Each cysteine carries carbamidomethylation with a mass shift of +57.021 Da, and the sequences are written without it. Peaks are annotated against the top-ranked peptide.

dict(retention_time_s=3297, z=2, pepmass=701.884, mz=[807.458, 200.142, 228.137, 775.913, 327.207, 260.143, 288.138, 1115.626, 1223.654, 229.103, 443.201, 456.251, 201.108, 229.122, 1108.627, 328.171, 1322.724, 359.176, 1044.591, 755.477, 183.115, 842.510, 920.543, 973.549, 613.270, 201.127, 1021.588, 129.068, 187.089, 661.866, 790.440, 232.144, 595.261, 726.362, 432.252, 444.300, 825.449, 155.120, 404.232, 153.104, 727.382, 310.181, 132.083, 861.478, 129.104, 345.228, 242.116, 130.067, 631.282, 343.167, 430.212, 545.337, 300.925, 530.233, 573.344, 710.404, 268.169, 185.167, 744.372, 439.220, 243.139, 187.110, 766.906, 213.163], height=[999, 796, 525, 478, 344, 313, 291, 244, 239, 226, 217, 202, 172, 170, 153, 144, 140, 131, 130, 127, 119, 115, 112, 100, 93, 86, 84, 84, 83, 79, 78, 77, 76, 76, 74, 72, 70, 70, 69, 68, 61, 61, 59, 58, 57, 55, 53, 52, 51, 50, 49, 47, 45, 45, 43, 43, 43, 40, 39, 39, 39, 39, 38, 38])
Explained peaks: 432.252 -> y4; 545.337 -> y5 +I; 755.477 -> y7 +PI; 842.510 -> y8 +S; 973.549 -> y9 +M; 1044.591 -> y10 +A; 1115.626 -> y11 +A; 288.138 -> b2 +TW; 359.176 -> b3 +A; 430.212 -> b4 +A; 129.104 -> y1-H2O; 260.143 -> a2
Putative peptide: TWAAMSPIIGEVK (0.99)
Elemental formula: C64H103N15O18S
Share of listed intensity explained: 19%
Bond coverage: 7 of 12
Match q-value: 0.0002
Precursor neutral mass: 1401.753 Da
Likely also present: NLVEVPMVDSTIPHEVIGR, 3+, precursor 702.38. Ions: 228.137 -> b2; 232.144 -> y2; 327.207 -> b3; 345.228 -> y3; 444.300 -> y4; 456.251 -> b4; 573.344 -> y5; 710.404 -> y6; 807.458 -> y7; 920.543 -> y8; 1021.588 -> y9; 1108.627 -> y10; 1223.654 -> y11; 1322.724 -> y12

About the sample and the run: Sample conditions: material: bacterial cells; medium: meat simulation medium; time: exponential growth phase. Digestion enzyme: trypsin. How were the spectra acquired? On Q Exactive HF-X, using HCD.